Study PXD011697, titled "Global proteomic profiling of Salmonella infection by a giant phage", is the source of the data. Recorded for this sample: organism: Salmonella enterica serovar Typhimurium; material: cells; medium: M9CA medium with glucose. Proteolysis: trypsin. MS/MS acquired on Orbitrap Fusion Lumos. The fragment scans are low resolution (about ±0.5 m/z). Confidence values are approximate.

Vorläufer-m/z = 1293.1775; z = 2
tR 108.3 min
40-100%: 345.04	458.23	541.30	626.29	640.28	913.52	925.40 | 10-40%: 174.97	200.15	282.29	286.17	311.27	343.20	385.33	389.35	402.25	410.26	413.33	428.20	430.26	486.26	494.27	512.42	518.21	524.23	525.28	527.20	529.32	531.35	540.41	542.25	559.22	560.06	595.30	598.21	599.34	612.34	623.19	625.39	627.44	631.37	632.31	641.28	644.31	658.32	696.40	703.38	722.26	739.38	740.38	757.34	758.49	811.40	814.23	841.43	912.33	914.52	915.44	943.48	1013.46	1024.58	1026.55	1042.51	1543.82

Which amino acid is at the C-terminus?
Lysine, K.

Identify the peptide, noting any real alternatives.
DDNITVVWVPGAYELPLATEALAK [confident]

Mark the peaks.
{"y4+": 402.25, "y5+": 531.35, "y7+": 703.38, "y9+": 913.52, "y10+": 1026.55, "y15+": 1543.82, "b3+": 345.04, "b4+": 458.23, "b5+": 559.22, "b6+": 658.32, "b7+": 757.34, "b8+": 943.48, "b9+": 1042.51, "y2-H2O+": 200.15, "b5-H2O+": 541.30, "b6-H2O+": 640.28, "b7-H2O+": 739.38, "b8-H2O+": 925.40, "b9-H2O+": 1024.58, "a4+": 430.26, "b5+ iso1": 560.06, "b7+ iso1": 758.49, "y9+ iso1": 914.52}

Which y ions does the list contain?
y4, y5, y7, y9, y10 and y15.